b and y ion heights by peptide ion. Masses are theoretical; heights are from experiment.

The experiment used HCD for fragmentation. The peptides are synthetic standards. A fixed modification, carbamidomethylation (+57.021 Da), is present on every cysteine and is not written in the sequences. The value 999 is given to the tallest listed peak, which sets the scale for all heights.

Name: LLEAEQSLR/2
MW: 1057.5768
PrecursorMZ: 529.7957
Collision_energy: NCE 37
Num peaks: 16
175.119 225 y1
227.175 353 b2
252.150 2 y4^2
288.203 65 y2
316.672 1 y5^2
352.190 1 y6^2
356.218 41 b3
375.235 140 y3
427.255 6 b4
473.254 2 y8^2
503.294 276 y4
632.336 205 y5
703.373 583 y6
771.388 1 b7
832.416 999 y7
945.500 174 y8

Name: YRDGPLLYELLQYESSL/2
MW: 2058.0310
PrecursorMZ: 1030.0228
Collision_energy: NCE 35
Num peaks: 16
132.102 207 y1
219.134 318 y2
306.166 102 y3
320.172 123 b2
435.199 425 b3
435.209 425 y4
489.756 101 b8^2
554.277 180 b9^2
702.357 235 b6
815.441 546 b7
978.504 219 b8
1107.547 999 b9
1220.631 430 b10
1333.715 246 b11
1461.774 315 b12
1753.880 63 b14

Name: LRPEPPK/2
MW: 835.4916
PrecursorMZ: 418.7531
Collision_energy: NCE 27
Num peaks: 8
147.113 240 y1
244.166 212 y2
270.192 125 b2
297.174 309 b5^2
341.218 693 y3
345.700 43 b6^2
496.288 999 b4
593.341 370 b5

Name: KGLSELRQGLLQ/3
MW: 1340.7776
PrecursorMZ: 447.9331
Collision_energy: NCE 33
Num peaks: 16
147.076 999 y1
186.124 23 b2
258.145 6 b5^2
260.160 135 y2
299.208 37 b3
386.240 14 b4
392.737 32 b7^2
456.767 35 b8^2
485.277 438 b9^2
515.282 27 b5
541.819 871 b10^2
598.362 226 b11^2
628.366 7 b6
912.526 6 b8
969.548 41 b9
1082.632 90 b10

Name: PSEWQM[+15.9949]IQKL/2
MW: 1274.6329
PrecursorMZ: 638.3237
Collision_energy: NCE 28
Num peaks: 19
132.102 72 y1
185.092 380 b2
260.197 999 y2
314.135 422 b3
388.255 184 y3
481.760 34 y7^2
500.214 294 b4
501.340 138 y4
572.776 50 b9^2
628.273 330 b5
648.375 183 y5
775.308 348 b6
776.433 241 y6
888.392 485 b7
962.513 381 y7
1016.451 384 b8
1091.555 358 y8
1144.546 46 b9
1178.587 651 y9

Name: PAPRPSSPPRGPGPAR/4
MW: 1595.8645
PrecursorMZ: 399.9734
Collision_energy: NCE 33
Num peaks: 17
169.097 57 b2
175.119 114 y1
249.145 22 y5^2
343.209 17 y3
404.233 30 y8^2
444.240 44 b9^2
444.581 27 y13^3
452.759 41 y9^2
476.932 999 y14^3
496.275 24 y10^2
497.283 33 y5
500.611 699 y15^3
554.305 53 y6
588.318 292 y12^2
627.839 52 b13^2
693.368 19 b7
790.421 24 b8